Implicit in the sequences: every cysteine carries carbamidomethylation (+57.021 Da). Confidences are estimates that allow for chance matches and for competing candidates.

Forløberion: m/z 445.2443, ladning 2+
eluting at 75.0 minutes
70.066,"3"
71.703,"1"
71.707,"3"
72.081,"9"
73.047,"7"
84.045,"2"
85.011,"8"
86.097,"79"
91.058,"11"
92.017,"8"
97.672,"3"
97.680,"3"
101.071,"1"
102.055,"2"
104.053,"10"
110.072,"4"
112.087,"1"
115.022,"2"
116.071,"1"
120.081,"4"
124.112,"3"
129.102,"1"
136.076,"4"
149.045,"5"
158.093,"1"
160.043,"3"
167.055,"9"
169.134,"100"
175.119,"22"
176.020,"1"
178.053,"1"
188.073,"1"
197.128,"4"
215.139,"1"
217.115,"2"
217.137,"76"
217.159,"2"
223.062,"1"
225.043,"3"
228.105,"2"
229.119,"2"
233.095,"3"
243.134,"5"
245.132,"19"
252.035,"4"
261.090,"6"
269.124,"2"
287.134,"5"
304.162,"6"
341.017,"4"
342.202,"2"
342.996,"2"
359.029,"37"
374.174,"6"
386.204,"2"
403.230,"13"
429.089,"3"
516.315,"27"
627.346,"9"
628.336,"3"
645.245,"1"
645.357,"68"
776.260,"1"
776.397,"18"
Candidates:
1) LMELVER	99%
PTMs: none
Molecular formula: C38H68N10O12S
Theoretical neutral mass: 888.4739 Da
Mass error: +0.2 ppm
Explained intensity: 61%
Bond coverage: 6 of 6
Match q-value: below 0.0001
From protein: Uncharacterized protein (LtaPh_3120300, A0A640KQ07)
Residues: 154-160
Organism: Leishmania tarentolae
Order not fixed by the main ion series: none
Assignments: 86.097 = Imm-L/I | 217.137 = a(2) | 645.357 = y(5) | 516.315 = y(4) | 175.119 = y(1) | 245.132 = b(2) | 776.397 = y(6) | 403.230 = y(3) | 104.053 = Imm-M | 627.346 = y(5)-H2O | 72.081 = Imm-V | 304.162 = y(2) | 374.174 = b(3) | 261.090 = internal ME | 287.134 = y(2)-NH3 | 243.134 = internal EL | 233.095 = internal ME-CO | 628.336 = y(5)-NH3 | 84.045 = Imm-E-H2O | 386.204 = y(3)-NH3 | 229.119 = internal VE | 342.202 = internal ELV | 102.055 = Imm-E | 158.093 = y(1)-NH3 | 112.087 = Imm-R-NH3 | 215.139 = internal EL-CO

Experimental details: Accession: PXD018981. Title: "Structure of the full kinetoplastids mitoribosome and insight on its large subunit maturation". The study's record names Leishmania tarentolae and Trypanosoma cruzi cruzi. The digestion used trypsin. MS/MS on Q Exactive, fragmentation by HCD.